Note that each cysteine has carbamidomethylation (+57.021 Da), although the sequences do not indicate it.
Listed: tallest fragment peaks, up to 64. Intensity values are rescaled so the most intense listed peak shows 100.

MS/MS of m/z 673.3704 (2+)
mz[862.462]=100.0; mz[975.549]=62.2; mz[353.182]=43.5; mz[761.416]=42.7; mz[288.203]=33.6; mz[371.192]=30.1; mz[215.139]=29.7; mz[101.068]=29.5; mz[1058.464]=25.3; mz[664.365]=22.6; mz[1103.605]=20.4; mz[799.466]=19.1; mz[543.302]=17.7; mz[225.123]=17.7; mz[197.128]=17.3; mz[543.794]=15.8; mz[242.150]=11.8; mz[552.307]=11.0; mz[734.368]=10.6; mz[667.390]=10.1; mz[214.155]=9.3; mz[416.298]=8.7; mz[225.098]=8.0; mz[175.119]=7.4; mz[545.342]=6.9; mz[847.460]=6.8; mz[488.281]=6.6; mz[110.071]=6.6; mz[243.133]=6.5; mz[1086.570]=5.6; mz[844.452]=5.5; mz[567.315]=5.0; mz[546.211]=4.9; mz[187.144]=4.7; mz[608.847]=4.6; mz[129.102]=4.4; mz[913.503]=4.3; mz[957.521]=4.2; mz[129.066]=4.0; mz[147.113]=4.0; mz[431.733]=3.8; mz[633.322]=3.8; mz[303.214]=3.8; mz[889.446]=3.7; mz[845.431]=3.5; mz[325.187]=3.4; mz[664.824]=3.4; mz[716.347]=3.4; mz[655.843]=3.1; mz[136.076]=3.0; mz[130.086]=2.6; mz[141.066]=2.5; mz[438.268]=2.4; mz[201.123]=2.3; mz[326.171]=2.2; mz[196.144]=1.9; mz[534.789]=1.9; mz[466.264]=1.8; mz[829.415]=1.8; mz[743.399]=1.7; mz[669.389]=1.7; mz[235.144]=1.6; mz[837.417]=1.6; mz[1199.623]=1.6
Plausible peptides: {"ELQITSEELRK": "99%"}
Calculated mass: 1344.7249 Da; Precursor mass error: +1.0 ppm; Intensity explained: 68%; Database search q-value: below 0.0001; Source protein: G domain-containing protein (SMACR_06945, A0A8S8ZGE2); Species: Sordaria macrospora; Observed mass: 1344.726 Da
Fragment matches:
y(1) +K: 147.113
y(2) +R: 303.214
y(3) +L: 416.298
y(4) +E: 545.342
y(6) +SE: 761.416
y(7) +T: 862.462
y(7)^2+: 431.733
y(8) +I: 975.549
y(8)^2+: 488.281
y(9) +Q: 1103.605
y(9)^2+: 552.307
y(10)^2+ +L: 608.847
b(2) +EL: 243.133
b(3) +Q: 371.192
b(10): 1199.623
y(1)-18: 129.102
y(1)-17: 130.086
y(6)-18: 743.399
y(7)-18: 844.452
y(7)-17: 845.431
y(9)-17: 1086.570
y(9)-18^2+: 543.302
y(9)-17^2+: 543.794
b(2)-18: 225.123
b(3)-18: 353.182
b(4)-18: 466.264
b(5)-18: 567.315
a(2): 215.139
precursor-18^2+: 664.365
internal-LQ-28: 214.155
internal-LQ: 242.150

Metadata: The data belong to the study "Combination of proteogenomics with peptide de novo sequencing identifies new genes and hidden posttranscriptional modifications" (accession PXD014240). The origin of the sample is Sordaria macrospora. The sample: strain: R19027 (wild type); genotype: wild type; genome: PRJNA391581; material: mycelium; time: 7 days; medium: BMM liquid medium; method: trypsin digestion, pH 8. The digesting enzyme was trypsin.